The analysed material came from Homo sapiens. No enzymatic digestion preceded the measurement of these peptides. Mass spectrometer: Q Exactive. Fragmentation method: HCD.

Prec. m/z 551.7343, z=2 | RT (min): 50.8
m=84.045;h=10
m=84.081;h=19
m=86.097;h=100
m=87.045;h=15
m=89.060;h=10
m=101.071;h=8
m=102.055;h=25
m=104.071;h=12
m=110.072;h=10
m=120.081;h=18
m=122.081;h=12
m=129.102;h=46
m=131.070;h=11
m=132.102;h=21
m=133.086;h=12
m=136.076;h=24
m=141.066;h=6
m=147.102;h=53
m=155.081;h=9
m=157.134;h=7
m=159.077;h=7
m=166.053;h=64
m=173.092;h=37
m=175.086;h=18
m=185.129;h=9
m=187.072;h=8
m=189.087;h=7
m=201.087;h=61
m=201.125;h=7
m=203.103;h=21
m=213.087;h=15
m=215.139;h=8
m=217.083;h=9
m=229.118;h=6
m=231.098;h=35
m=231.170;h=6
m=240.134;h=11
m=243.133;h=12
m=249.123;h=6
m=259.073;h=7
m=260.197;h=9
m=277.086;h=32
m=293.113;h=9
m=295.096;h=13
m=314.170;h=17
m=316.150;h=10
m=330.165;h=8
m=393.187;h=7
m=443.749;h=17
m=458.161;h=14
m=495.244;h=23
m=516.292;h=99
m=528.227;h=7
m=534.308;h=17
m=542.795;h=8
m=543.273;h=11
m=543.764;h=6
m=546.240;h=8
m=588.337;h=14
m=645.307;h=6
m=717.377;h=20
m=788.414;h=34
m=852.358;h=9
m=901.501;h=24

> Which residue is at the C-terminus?
Methionine, i.e. M.

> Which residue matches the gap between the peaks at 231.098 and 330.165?
The step is 99.067; valine (V) has residue mass 99.068 and matches it.

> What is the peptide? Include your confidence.
TEVTDVYEM[Oxidation]
Certainty: 0.99

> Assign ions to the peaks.
y1+ 166.053 | b2+ 231.098 | y2-H2O+ 277.086 | immonium E 102.055 | immonium Y 136.076 | a2+ 203.103 | b2-H2O+ 213.087 | y3+ 458.161 | y2+ 295.096 | immonium E-H2O 84.045 | VTD internal 316.150 | b3+ 330.165 | b5+ 546.240 | b5-H2O+ 528.227 | b6+ 645.307

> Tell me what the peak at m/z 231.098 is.
mz=231.098; ion=b2+; description=the first 2 residues (TE), charge 1+